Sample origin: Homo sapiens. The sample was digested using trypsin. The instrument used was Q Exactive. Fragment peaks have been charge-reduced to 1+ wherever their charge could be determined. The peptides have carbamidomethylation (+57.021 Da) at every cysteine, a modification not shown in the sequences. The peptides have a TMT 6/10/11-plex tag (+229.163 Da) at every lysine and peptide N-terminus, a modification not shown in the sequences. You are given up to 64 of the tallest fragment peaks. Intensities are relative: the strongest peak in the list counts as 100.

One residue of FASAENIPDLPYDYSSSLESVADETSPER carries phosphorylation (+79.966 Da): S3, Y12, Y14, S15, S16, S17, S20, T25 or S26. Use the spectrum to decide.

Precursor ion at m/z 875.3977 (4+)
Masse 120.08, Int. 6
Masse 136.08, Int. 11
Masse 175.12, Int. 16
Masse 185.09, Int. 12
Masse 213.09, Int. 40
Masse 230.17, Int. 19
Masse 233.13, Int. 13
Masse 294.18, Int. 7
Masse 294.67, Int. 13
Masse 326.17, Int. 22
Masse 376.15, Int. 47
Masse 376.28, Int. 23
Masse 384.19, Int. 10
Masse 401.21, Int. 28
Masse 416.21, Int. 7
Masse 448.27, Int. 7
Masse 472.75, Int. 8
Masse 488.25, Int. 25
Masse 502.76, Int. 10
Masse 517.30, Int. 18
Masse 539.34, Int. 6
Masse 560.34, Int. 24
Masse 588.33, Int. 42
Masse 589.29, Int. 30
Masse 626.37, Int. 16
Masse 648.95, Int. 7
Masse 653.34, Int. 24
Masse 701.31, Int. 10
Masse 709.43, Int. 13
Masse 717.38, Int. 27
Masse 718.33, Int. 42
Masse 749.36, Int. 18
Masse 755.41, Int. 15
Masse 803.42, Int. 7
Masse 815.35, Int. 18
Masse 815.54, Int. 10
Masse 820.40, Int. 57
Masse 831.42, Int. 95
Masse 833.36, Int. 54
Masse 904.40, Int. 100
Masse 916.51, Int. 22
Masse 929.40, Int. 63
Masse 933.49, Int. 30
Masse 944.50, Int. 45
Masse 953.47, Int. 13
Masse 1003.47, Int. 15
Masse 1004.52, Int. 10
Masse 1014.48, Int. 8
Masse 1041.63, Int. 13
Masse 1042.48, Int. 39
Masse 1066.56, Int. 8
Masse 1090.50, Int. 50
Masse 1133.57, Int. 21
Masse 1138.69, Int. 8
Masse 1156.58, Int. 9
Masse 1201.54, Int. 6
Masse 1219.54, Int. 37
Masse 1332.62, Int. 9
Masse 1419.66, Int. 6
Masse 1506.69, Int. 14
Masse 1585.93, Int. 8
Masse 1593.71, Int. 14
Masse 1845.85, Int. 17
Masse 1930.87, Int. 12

b6+ at 929.40 and b7+ at 1042.48 can be explained by S3 but not by Y12. Ion(s) b6+ at 929.40 and b7+ at 1042.48: match for S3, no match for Y14. There is a fit between b6+ at 929.40, b7+ at 1042.48 and y15+ at 1593.71 and S3, and none between b6+ at 929.40, b7+ at 1042.48 and y15+ at 1593.71 and S15. The peptide is FAS[Phospho]AENIPDLPYDYSSSLESVADETSPER; the site is S3.

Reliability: 99%
Labelled peaks: y8+ 904.40, b6-H3PO4+ 831.42, b6+ 929.40, y7+ 833.36, y10+ 1090.50, internal-PYD 376.15, b7-H3PO4+ 944.50, y6+ 718.33, b4-H3PO4+ 588.33, internal-PD 213.09, b7+ 1042.48, y11+ 1219.54, y5+ 589.29, y3+ 401.21, b5-H3PO4+ 717.38, y4+ 488.25, internal-IPD 326.17, intact tag 230.17, b3-H3PO4+ 517.30, b5+ 815.35, y1+ 175.12, y9+ 1003.47, y15+ 1593.71, y14+ 1506.69, internal-SP 185.09, Imm-Y 136.08, y3-NH3+ 384.19, y6-NH3+ 701.31, y12+ 1332.62, b9-H3PO4+ 1156.58, a7+ 1014.48, b2+ 448.27, y11-H2O+ 1201.54, y13+ 1419.66, Imm-F 120.08